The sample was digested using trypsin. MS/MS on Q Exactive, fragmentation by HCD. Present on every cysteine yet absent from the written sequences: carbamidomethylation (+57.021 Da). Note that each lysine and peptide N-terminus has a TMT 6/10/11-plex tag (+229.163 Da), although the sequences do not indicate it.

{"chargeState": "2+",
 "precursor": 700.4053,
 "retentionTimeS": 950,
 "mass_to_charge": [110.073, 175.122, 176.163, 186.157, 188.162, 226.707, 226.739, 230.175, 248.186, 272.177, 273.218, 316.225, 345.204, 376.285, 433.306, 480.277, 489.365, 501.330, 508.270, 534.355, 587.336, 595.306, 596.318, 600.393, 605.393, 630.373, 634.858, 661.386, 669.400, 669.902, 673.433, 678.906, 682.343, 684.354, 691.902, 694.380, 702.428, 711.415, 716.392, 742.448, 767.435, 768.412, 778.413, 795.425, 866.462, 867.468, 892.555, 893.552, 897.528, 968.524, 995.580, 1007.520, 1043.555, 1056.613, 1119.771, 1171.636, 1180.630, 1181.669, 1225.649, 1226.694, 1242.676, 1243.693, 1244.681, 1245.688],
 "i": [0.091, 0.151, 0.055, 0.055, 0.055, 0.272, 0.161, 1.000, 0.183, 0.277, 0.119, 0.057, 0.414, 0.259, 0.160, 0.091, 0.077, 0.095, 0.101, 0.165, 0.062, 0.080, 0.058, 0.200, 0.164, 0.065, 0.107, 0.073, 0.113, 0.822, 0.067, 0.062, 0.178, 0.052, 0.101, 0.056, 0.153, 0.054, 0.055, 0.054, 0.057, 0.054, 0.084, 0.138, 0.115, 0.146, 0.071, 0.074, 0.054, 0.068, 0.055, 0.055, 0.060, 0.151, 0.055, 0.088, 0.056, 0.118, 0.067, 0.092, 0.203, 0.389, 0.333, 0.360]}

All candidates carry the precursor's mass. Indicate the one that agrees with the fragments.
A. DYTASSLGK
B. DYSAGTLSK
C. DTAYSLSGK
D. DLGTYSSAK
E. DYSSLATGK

Option: E; peptide: DYSSLATGK. The counts of b and y ions that match are 5 for A, 5 for B, 3 for C, 4 for D and 11 for E.

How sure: confident, 99%
Fragment matches: 376.285 [y1 +K] | 433.306 [y2 +G] | 534.355 [y3 +T] | 605.393 [y4 +A] | 892.555 [y7 +SSL] | 345.204 [b1 +D] | 508.270 [b2 +Y] | 595.306 [b3 +S] | 682.343 [b4 +S] | 795.425 [b5 +L] | 866.462 [b6 +A] | 480.277 [a2] | 767.435 [a5] | 691.902 [prec-NH3++] | 230.175 [intact tag] | 596.318 [b3 M+1] | 893.552 [y7 M+1]